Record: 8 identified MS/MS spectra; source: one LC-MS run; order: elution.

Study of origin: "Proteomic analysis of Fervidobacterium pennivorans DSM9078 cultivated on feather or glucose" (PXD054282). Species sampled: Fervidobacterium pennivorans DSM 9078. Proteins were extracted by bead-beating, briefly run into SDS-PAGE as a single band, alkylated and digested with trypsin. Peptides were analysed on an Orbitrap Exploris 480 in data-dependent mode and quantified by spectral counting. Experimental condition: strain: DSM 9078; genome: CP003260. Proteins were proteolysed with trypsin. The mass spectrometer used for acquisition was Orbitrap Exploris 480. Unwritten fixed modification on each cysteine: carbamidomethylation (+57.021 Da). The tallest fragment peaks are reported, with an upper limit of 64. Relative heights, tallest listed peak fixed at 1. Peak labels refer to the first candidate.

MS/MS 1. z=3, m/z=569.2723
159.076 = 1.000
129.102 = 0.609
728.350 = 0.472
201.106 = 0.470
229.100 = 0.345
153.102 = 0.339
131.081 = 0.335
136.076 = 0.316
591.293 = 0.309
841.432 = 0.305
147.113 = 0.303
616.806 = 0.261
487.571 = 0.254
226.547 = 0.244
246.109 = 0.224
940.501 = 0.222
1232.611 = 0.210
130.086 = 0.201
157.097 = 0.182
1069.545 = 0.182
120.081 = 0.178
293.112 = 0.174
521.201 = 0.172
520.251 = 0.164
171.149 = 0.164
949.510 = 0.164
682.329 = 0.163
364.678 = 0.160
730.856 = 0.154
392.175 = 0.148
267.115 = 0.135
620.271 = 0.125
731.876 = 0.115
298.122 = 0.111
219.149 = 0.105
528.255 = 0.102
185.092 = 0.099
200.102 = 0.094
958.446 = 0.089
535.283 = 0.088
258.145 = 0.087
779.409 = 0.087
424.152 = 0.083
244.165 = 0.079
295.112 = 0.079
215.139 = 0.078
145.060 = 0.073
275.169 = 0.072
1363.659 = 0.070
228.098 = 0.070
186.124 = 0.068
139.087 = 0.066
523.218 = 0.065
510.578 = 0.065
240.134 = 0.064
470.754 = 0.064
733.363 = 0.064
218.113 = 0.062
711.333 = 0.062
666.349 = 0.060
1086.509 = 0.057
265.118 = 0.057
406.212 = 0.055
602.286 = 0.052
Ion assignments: 129.10 [y1-H2O], 130.09 [y1-NH3], 131.08 [a2], 136.08 [Y immonium], 145.06 [GS internal], 147.11 [y1], 157.10 [SP-CO internal], 159.08 [b2], 185.09 [SP internal], 201.11 [PM-CO internal], 218.11 [a3], 228.10 [b3-H2O], 229.10 [PM internal], 246.11 [b3], 258.15 [y2-NH3], 265.12 [YE-CO internal], 267.12 [MY-CO internal], 275.17 [y2], 293.11 [YE internal], 295.11 [MY internal], 364.68 [y6²⁺], 406.21 [y3], 424.15 [MYE internal], 470.75 [y8²⁺], 487.57 [y12³⁺], 520.25 [y4], 523.22 [MYEV internal], 535.28 [y9²⁺], 591.29 [y5], 616.81 [y10²⁺], 620.27 [PMYEV internal], 682.33 [y11²⁺], 711.33 [y6-NH3], 728.35 [y6], 730.86 [y12²⁺], 733.36 [PMYEVI internal], 841.43 [y7], 940.50 [y8], 1069.55 [y9], 1232.61 [y10], 1363.66 [y11]
Possible identities:
  TGSPMYEVIHANMQK - almost certain, 99%
Chemical formula: C73H116N20O23S2; Mass error: -0.8 ppm; Explained intensity: 76%; Protein's organism: Fervidobacterium pennivorans; Neutral mass: 1704.795 Da; Order not shown by the fragments: T1-G2

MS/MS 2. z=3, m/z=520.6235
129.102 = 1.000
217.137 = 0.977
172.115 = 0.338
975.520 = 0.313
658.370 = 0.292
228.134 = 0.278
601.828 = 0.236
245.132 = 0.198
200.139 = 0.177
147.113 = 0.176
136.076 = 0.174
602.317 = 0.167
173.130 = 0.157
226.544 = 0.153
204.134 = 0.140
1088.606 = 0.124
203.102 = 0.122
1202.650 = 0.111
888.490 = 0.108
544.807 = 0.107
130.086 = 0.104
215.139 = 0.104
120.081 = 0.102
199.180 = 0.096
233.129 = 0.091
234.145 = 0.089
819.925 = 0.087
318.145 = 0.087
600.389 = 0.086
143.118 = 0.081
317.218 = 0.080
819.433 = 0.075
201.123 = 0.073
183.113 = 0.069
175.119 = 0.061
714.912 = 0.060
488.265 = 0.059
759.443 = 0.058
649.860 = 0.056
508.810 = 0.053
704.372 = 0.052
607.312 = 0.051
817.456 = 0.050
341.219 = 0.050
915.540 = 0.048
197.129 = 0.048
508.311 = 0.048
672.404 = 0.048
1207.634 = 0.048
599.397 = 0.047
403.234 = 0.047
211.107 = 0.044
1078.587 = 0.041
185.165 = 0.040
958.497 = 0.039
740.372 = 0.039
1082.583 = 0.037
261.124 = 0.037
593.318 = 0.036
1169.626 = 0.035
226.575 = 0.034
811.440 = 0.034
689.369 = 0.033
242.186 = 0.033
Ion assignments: 129.10 [y1-H2O], 130.09 [y1-NH3], 147.11 [y1], 173.13 [LS-CO internal], 183.11 [LS-H2O internal], 200.14 [IN-CO internal], 201.12 [LS internal], 217.14 [a2], 228.13 [IN internal], 234.15 [y2], 245.13 [b2], 341.22 [IIN internal], 488.27 [y9²⁺], 544.81 [y10²⁺], 593.32 [y11-NH3²⁺], 601.83 [y11²⁺], 649.86 [y12-NH3²⁺], 658.37 [y12²⁺], 704.37 [y6], 714.91 [y13²⁺], 817.46 [y7], 888.49 [y8], 958.50 [y9-NH3], 975.52 [y9], 1088.61 [y10], 1202.65 [y11]
Possible identities:
  MIINLSAIRENASK - almost certain, 99%
Chemical formula: C66H118N20O21S; Mass error: -0.9 ppm; Explained intensity: 63%; Protein's organism: Fervidobacterium pennivorans; Neutral mass: 1558.849 Da; Order not shown by the fragments: R9-A12

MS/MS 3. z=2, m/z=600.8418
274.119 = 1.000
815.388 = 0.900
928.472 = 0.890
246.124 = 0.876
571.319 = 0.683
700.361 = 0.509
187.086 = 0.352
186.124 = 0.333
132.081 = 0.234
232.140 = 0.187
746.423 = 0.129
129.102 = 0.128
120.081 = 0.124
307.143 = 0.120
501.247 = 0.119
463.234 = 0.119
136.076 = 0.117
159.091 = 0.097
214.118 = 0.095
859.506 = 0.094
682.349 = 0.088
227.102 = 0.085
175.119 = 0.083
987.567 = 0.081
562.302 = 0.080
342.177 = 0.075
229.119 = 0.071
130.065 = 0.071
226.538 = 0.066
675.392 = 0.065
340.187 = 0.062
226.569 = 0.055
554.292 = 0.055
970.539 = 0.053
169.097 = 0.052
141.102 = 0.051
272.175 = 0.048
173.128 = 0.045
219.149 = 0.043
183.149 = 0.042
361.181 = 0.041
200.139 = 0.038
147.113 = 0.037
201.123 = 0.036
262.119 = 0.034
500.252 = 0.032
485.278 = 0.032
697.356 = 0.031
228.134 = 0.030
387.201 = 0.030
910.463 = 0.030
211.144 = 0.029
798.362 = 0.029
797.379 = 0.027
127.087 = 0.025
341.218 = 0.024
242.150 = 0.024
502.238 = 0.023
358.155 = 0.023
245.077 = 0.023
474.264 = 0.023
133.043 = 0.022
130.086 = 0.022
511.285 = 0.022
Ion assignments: 129.10 [y1-H2O], 130.09 [y1-NH3], 133.04 [C(cam) immonium], 147.11 [y1], 186.12 [a2], 214.12 [b2], 307.14 [y2], 342.18 [b3], 463.23 [y4], 562.30 [y5], 675.39 [y6], 746.42 [y7], 859.51 [y8], 970.54 [y9-NH3], 987.57 [y9]
Possible identities:
  NVQLALVGVCK - highly likely, 90%
Chemical formula: C52H93N15O15S; Mass error: -0.5 ppm; Explained intensity: 16%; Protein's organism: Fervidobacterium pennivorans; Neutral mass: 1199.669 Da; Order not shown by the fragments: N1-V2, G8-V9
Apparently also in the isolation window: SWIDEPIEGR, charge 2, m/z 601.30; its peaks: 175.12 [y1], 232.14 [y2], 274.12 [b2], 361.18 [y3], 387.20 [b3], 474.26 [y4], 571.32 [y5], 700.36 [y6], 815.39 [y7], 928.47 [y8]

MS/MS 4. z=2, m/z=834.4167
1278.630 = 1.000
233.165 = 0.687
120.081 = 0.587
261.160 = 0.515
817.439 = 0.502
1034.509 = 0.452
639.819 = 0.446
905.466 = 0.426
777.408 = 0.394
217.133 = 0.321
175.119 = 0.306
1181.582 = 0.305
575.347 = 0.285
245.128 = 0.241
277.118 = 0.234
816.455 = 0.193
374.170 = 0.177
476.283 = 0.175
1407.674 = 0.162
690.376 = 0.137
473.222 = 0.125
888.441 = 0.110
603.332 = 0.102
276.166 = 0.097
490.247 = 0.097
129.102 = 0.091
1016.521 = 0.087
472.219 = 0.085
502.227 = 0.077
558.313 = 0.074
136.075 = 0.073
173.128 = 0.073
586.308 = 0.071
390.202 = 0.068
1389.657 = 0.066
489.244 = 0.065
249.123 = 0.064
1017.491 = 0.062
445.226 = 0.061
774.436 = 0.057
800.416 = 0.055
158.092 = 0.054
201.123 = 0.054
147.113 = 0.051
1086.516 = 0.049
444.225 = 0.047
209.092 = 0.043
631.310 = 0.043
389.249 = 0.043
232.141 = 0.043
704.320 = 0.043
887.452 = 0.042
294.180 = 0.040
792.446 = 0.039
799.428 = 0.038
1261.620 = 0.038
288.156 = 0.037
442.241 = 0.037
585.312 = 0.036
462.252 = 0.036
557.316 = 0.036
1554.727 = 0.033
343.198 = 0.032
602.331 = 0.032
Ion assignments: 120.08 [F immonium], 158.09 [y1-NH3], 173.13 [SI-CO internal], 175.12 [y1], 201.12 [SI internal], 217.13 [PF-CO internal], 233.17 [a2], 245.13 [PF internal], 249.12 [FE-CO internal], 261.16 [b2], 276.17 [y2], 277.12 [FE internal], 374.17 [FEP internal], 389.25 [y3], 390.20 [b3], 476.28 [y4], 502.23 [PFEQ internal], 575.35 [y5], 631.31 [y11-NH3²⁺], 639.82 [y11²⁺], 690.38 [y6], 777.41 [y7], 887.45 [y8-H2O], 888.44 [y8-NH3], 905.47 [y8], 1017.49 [y9-NH3], 1034.51 [y9], 1181.58 [y10], 1278.63 [y11], 1389.66 [y12-H2O], 1407.67 [y12], 1554.73 [y13]
Possible identities:
  IFEPFEQSDVSITR - almost certain, 99%
Chemical formula: C75H114N18O25; Mass error: -0.8 ppm; Explained intensity: 76%; Protein's organism: Fervidobacterium pennivorans; Neutral mass: 1666.819 Da; Order not shown by the fragments: none

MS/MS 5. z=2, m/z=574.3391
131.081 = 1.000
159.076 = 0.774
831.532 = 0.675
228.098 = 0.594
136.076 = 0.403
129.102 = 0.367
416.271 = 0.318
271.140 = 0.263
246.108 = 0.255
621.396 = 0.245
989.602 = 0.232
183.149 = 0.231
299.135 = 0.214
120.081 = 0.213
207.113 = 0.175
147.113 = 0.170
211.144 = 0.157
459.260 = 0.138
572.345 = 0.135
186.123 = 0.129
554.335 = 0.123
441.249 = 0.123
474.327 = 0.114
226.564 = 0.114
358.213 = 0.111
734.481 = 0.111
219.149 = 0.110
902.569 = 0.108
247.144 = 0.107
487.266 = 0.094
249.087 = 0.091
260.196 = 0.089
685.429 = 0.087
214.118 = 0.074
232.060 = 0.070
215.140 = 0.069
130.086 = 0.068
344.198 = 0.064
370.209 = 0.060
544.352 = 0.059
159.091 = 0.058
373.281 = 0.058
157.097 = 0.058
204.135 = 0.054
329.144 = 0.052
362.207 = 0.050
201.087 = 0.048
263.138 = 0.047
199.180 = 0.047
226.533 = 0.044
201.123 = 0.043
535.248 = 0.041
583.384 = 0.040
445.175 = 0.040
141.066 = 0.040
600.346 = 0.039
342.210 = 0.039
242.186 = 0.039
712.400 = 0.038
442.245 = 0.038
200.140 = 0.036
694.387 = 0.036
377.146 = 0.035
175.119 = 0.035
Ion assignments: 120.08 [F immonium], 129.10 [y1-H2O], 130.09 [y1-NH3], 131.08 [a2], 141.07 [b2-H2O], 147.11 [y1], 159.08 [b2], 183.15 [PI-CO internal], 211.14 [PI internal], 215.14 [TL internal], 228.10 [b3-H2O], 242.19 [y2-H2O], 246.11 [b3], 260.20 [y2], 299.14 [b4-H2O], 344.20 [IFT-H2O internal], 358.21 [PIF internal], 362.21 [IFT internal], 373.28 [y3], 416.27 [y7²⁺], 459.26 [PIFT internal], 474.33 [y4], 572.35 [PIFTL internal], 621.40 [y5], 685.43 [PIFTLL internal], 734.48 [y6], 831.53 [y7], 902.57 [y8], 989.60 [y9]
Possible identities:
  SASAPIFTLLK - almost certain, 99%
Chemical formula: C54H90N12O15; Mass error: -1.1 ppm; Explained intensity: 70%; Protein's organism: Fervidobacterium pennivorans; Neutral mass: 1146.664 Da; Order not shown by the fragments: S1-A2

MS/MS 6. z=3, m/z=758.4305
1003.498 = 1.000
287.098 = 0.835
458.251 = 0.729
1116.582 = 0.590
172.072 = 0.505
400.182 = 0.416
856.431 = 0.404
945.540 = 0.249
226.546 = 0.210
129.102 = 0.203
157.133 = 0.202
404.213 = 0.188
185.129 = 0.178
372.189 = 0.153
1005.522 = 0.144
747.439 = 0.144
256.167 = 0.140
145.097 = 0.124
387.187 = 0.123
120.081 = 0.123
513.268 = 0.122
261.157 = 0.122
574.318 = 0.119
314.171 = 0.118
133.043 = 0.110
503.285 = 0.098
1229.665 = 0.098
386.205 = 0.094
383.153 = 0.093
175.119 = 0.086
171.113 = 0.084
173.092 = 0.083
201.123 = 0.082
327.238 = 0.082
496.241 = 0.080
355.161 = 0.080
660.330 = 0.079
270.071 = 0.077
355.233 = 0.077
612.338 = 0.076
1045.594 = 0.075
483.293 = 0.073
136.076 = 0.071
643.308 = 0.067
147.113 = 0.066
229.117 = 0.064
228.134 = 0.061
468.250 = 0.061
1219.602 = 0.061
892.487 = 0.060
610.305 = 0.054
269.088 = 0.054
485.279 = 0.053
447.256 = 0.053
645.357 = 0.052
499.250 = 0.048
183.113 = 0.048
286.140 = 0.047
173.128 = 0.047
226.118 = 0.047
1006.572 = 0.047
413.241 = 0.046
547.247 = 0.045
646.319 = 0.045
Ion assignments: 120.08 [F immonium], 129.10 [y1-H2O], 147.11 [y1], 157.13 [a2], 185.13 [b2], 261.16 [y2], 314.17 [b3], 413.24 [b4], 447.26 [y4], 503.29 [y9²⁺], 892.49 [y8]
Possible identities:
  ALEVIEKEDKILNAFISVNK - highly likely, 90%
Chemical formula: C103H173N25O32; Mass error: +0.8 ppm; Explained intensity: 13%; Protein's organism: Fervidobacterium pennivorans; Neutral mass: 2272.270 Da; Order not shown by the fragments: A1-L2, I5-I11, N13-I16, S17-V18

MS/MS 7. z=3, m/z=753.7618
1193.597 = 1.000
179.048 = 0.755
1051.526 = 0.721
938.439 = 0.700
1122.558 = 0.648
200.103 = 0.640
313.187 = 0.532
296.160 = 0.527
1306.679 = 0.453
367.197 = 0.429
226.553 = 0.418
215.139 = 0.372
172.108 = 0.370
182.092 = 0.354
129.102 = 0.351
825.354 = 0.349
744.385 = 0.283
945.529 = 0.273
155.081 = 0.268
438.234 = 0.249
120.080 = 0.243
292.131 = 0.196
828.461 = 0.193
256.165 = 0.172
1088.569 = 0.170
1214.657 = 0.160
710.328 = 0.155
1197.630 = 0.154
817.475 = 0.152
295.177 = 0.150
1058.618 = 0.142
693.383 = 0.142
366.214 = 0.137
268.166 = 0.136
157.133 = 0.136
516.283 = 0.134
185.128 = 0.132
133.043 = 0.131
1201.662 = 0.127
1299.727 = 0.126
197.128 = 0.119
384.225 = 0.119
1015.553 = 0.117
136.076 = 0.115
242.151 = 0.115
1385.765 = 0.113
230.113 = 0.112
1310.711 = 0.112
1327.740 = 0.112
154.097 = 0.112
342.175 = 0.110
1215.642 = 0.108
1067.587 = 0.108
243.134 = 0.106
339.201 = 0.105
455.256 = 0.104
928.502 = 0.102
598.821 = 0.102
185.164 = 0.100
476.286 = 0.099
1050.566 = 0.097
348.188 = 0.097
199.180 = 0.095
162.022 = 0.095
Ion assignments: 129.10 [y1-H2O], 136.08 [Y immonium], 348.19 [y4], 476.29 [y5], 817.48 [y8], 928.50 [y9-NH3], 945.53 [y9], 1058.62 [y10], 1088.57 [b11], 1201.66 [b12]
Possible identities:
  KAVAAAINYDALIQEVLKGSGK - highly likely, 90%
Chemical formula: C101H171N27O31; Mass error: +0.1 ppm; Explained intensity: 11%; Protein's organism: Fervidobacterium pennivorans; Neutral mass: 2258.264 Da; Order not shown by the fragments: K1-A11, E15-L17, G19-K22

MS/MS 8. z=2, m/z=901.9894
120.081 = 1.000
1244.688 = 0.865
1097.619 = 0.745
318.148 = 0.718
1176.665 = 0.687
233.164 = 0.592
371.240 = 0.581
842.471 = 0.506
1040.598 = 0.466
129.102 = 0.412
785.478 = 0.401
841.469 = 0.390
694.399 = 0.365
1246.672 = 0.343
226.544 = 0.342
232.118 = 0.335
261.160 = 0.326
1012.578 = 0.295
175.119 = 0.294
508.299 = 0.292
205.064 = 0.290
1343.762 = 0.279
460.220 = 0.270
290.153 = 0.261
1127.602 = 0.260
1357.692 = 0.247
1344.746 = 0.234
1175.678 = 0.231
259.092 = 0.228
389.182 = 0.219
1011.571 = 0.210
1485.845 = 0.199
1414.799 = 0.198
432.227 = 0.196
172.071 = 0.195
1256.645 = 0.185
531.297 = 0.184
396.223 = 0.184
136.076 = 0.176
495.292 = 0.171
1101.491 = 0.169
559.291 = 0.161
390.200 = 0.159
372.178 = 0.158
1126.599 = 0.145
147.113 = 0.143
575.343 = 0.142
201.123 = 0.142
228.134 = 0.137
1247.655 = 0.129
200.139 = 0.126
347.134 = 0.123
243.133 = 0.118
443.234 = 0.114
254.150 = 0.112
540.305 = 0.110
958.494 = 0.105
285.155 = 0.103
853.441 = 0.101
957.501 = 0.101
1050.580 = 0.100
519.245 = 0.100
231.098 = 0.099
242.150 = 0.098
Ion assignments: 120.08 [F immonium], 129.10 [y1-H2O], 147.11 [y1], 205.06 [b2], 242.15 [GIA internal], 254.15 [b3-CH4SO], 290.15 [a3], 318.15 [b3], 389.18 [b4], 396.22 [b5-CH4SO], 432.23 [a5], 460.22 [b5], 495.29 [b6-CH4SO], 531.30 [a6], 540.31 [y11-H2O²⁺], 559.29 [b6], 575.34 [y5], 785.48 [y7], 1040.60 [y10], 1097.62 [y11], 1244.69 [y12], 1343.76 [y13], 1414.80 [y14], 1485.85 [y15]
Possible identities:
  M[Oxidation]GIAAVFGPGTPISEIVK - almost certain, 99%
Chemical formula: C82H135N19O24S; Mass error: -0.3 ppm; Explained intensity: 45%; Protein's organism: Fervidobacterium pennivorans; Neutral mass: 1801.964 Da; Order not shown by the fragments: M1-G2, P9-T11, P12-I13, S14-V17
Apparently also in the isolation window: FLEELGVKAEEVTEDGLFSVHPVR, charge 3, m/z 900.80; its peaks: 175.12 [y1], 261.16 [b2], 371.24 [y3], 390.20 [b3], 508.30 [y4], 519.25 [b4], 694.40 [y6], 841.47 [y7], 1011.57 [y9], 1126.60 [y10]